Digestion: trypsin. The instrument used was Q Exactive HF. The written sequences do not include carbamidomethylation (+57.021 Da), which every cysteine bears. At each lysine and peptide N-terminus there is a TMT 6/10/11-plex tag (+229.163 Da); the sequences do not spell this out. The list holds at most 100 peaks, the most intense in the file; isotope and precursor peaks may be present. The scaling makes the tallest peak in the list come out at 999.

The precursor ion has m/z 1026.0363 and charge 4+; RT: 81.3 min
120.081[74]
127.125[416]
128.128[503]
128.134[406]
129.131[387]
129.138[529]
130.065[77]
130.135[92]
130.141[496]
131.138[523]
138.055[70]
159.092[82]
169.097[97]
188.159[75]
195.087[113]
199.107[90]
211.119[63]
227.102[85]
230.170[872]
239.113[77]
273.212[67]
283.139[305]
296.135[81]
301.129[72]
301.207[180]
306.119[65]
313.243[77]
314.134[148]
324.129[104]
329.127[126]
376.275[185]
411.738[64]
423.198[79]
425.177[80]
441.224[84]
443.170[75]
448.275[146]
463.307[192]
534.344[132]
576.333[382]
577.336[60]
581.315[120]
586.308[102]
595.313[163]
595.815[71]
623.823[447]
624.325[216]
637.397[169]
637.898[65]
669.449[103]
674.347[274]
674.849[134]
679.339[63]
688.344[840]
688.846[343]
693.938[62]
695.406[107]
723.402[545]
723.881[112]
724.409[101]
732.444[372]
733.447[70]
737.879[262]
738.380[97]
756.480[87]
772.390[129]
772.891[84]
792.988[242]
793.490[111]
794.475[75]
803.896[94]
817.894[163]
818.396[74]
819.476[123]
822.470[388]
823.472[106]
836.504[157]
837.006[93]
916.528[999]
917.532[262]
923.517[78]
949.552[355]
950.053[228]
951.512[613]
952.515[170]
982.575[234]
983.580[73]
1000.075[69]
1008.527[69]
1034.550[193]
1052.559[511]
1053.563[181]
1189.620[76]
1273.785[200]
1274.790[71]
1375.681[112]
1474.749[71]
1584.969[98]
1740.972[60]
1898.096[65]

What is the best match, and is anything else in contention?
- AFQFVETHGEVCPANWTPESPTIKPSPTASK	99%

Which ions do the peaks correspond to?
376.28 [y1]; 463.31 [y2]; 534.34 [y3]; 732.44 [y5]; 819.48 [y6]; 916.53 [y7]; 1273.79 [y8]; 637.40 [y8++]; 693.94 [y9++]; 1584.97 [y11]; 792.99 [y11++]; 836.50 [y12++]; 1898.10 [y14]; 949.55 [y14++]; 1000.08 [y15++]; 301.21 [b1]; 448.28 [b2]; 576.33 [b3]; 723.40 [b4]; 822.47 [b5]; 951.51 [b6]; 1052.56 [b7]; 1189.62 [b8]; 595.31 [b8++]; 623.82 [b9++]; 1375.68 [b10]; 688.34 [b10++]; 1474.75 [b11]; 737.88 [b11++]; 817.89 [b12++]; 1034.55 [b7-H2O]; 586.31 [b8-H2O++]; 679.34 [b10-H2O++]; 273.21 [a1]; 695.41 [a4]; 794.48 [a5]; 923.52 [a6]; 169.10 [internal-PA]; 195.09 [internal-HG]; 199.11 [internal-TP]; 211.12 [internal-TH-CO]; 227.10 [internal-PE]; 239.11 [internal-TH]; 283.14 [internal-PAN]; 296.14 [internal-THG]; 301.13 [internal-NW]; 306.12 [internal-HGE-H2O]; 314.13 [internal-PES]; 324.13 [internal-HGE]; 329.13 [internal-CPA]; 423.20 [internal-HGEV]; 425.18 [internal-ETHG]; 443.17 [internal-CPAN]; 669.45 [internal-PTIK]; 120.08 [immonium F]; 159.09 [immonium W]; 230.17 [tag ion]; 127.13 [reporter]; 128.13 [reporter]; 128.13 [reporter]; 129.13 [reporter]; 129.14 [reporter]; 130.14 [reporter]; 130.14 [reporter]; 131.14 [reporter]; 577.34 [b3 13C]; 595.82 [b8++ 13C]; 624.33 [b9++ 13C]; 637.90 [y8++ 13C]; 688.85 [b10++ 13C]; 724.41 [b4 13C]; 733.45 [y5 13C]; 738.38 [b11++ 13C]; 793.49 [y11++ 13C]; 818.40 [b12++ 13C]; 823.47 [b5 13C]; 837.01 [y12++ 13C]; 917.53 [y7 13C]; 950.05 [y14++ 13C]; 952.52 [b6 13C]; 1053.56 [b7 13C]; 1274.79 [y8 13C]